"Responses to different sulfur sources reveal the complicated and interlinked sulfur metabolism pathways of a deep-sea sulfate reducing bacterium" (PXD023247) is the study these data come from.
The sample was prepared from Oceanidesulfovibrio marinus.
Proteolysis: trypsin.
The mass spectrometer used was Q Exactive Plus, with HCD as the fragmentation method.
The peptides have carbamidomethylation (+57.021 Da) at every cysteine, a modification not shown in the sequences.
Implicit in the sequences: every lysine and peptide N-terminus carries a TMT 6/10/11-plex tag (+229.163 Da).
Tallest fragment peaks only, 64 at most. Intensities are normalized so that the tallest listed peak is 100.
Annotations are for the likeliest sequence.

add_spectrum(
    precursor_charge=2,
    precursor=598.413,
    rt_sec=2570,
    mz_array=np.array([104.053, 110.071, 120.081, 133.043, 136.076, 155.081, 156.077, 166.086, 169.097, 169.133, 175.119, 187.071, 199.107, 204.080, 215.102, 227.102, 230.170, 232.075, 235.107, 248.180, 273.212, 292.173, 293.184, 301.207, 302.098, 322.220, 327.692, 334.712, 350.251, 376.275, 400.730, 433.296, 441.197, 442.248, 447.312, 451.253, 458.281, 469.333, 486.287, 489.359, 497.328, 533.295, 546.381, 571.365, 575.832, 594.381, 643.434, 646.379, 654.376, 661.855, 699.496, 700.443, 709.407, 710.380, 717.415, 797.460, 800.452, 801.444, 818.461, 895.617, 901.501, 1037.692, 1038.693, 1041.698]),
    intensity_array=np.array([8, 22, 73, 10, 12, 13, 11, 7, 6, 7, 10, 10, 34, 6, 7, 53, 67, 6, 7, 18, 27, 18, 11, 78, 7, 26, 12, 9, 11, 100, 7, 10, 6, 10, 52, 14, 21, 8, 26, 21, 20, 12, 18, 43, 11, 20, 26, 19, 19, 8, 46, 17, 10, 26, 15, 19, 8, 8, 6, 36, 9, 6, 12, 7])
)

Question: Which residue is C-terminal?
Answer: Lysine (K)

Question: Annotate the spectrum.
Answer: y1+ +K (376.275); y2+ +L (489.359); y4+ +PL (699.496); y4++ (350.251); y6+ +PV (895.617); b1+ +A (301.207); b3+ +PV (497.328); b4+ +P (594.381); a1+ (273.212); a3+ (469.333); whole tag (230.170)

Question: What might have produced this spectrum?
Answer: APVPLLK
Chance of being right: 0.95

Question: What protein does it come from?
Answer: YbbR-like domain-containing protein (E8L03_06285, A0ABX6NE08), residues 243 to 249; it is shared, with other genes numbering 1.

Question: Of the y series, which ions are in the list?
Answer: y1, y2, y4 and y6.

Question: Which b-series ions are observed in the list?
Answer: b1, b3 and b4.

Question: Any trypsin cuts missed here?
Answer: No.